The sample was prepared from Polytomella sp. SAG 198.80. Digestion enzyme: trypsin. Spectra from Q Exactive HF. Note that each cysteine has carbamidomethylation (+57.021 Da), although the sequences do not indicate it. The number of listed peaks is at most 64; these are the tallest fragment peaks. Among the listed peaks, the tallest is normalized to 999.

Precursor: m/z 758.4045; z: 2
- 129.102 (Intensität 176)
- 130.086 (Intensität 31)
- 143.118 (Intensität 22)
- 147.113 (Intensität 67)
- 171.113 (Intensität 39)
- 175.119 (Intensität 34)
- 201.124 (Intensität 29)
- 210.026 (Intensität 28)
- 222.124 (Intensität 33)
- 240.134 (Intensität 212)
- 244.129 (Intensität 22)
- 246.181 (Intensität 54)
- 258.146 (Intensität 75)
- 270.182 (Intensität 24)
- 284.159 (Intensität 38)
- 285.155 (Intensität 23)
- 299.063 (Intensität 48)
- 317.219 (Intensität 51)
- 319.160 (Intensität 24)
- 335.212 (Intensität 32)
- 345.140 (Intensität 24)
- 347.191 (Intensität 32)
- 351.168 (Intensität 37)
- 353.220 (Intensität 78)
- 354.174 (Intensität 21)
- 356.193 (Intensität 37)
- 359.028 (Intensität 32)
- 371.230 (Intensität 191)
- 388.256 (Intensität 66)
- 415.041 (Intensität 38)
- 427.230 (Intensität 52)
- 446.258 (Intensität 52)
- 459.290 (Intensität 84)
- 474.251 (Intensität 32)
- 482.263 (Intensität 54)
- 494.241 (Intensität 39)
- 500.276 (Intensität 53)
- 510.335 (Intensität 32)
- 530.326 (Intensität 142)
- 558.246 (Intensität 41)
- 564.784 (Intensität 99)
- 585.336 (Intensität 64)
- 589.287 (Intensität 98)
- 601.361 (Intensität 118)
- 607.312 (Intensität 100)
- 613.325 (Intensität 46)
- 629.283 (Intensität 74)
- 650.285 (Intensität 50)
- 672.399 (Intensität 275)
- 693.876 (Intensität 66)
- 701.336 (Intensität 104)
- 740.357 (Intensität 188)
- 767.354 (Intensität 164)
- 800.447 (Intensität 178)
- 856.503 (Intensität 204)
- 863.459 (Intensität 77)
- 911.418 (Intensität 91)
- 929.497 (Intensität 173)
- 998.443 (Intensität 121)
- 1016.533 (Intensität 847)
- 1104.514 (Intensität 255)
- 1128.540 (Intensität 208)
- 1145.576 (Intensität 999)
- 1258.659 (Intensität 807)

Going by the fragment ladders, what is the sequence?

Precursor at m/z 758.4045 and 2+, hence neutral mass 1514.794 Da.

y ladder, starting at 19.018 for water plus a proton, read from the C-terminus:
y1 147.113: +128.095 = K
y2 246.181: +99.068 = V
y3 317.219: +71.038 = A
y4 388.256: +71.037 = A
y5 459.290: +71.034 = A
y6 530.326: +71.036 = A
y7 601.361: +71.035 = A
y8 672.399: +71.038 = A
y9 800.447: +128.048 = Q
y10 929.497: +129.050 = E
y11 1016.533: +87.036 = S
y12 1145.576: +129.043 = E
y13 1258.659: +113.083 = L/I
From the final y ion to the whole peptide (MH+): 257.14 = a gap that fits E + K, or R + T (order open)

Reading the b ions from the N-terminus, with a proton (1.007) as the start:
b2 258.146: +257.139 = a gap that fits E + K, or R + T (order open)
b3 371.230: +113.084 = L/I
b4 500.276: +129.046 = E
b 1128.540: +628.264 = residues left unassigned

Together the steps give [gap 257.139]LESEQAAAAAAVK, with each open stretch written as its mass. Leu and Ile weigh the same, so both are written L.

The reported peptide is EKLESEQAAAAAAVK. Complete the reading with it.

257.139 Da is EK, whose residues add up to 257.138.
Calculated mass 1514.794 Da; observed 1514.794 Da.

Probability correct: 99%
Identified fragments:
* 129.102 = y1-H2O
* 130.086 = y1-NH3
* 143.118 = internal-AV-CO
* 147.113 = y1
* 171.113 = internal-AV
* 240.134 = b2-H2O
* 246.181 = y2
* 258.146 = b2
* 285.155 = internal-AAAA
* 317.219 = y3
* 345.140 = internal-SEQ
* 353.220 = b3-H2O
* 371.230 = b3
* 388.256 = y4
* 459.290 = y5
* 482.263 = b4-H2O
* 500.276 = b4
* 530.326 = y6
* 564.784 = b11^2
* 601.361 = y7
* 672.399 = y8
* 693.876 = y14^2
* 800.447 = y9
* 929.497 = y10
* 1016.533 = y11
* 1128.540 = b11
* 1145.576 = y12
* 1258.659 = y13